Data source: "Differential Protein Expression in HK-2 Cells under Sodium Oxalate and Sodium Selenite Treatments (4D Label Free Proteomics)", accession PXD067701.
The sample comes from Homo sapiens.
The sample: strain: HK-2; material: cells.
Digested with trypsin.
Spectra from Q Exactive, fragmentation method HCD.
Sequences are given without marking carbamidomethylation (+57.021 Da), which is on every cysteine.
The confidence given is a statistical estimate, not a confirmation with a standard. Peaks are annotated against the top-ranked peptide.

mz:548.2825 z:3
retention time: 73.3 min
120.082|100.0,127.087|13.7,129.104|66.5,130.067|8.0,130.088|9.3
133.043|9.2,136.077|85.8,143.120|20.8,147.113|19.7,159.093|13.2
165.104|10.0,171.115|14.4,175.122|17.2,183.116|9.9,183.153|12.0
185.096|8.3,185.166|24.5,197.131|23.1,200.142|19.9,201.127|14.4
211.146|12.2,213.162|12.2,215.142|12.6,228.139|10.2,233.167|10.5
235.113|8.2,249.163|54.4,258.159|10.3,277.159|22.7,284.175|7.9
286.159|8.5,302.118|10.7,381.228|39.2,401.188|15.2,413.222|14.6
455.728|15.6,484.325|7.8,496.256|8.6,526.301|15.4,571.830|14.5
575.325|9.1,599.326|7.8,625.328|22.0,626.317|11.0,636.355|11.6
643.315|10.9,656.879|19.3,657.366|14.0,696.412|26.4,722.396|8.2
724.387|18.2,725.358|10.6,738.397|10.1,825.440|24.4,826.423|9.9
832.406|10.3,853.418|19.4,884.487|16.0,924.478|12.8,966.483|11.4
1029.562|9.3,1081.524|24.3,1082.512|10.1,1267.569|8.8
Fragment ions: y1-H2O+ = 129.104, y1-NH3+ = 130.088, immonium Y = 136.077, y1+ = 147.113, immonium W = 159.093, a2+ = 249.163, b2+ = 277.159, y2+ = 284.175, y3+ = 381.228, int. VWD = 401.188, y4+ = 496.256, y7+ = 853.418, y8+ = 966.483, y9+ = 1081.524
Peptide: LYVWDLEVEDPHK (prob. 0.99)
Modifications: none
Molecular formula: C77H111N17O23
Monoisotopic mass: 1641.8039 Da
Error: +13.3 ppm
Matched intensity: 35%
Bond coverage: 8 of 12
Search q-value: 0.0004
Protein: Polycomb protein EED (EED, O75530)
Position in protein: 386-398
Taxon: Homo sapiens
Neutral mass: 1641.826 Da
Order taken from the database: L1-Y2, V3-W4, E7-E9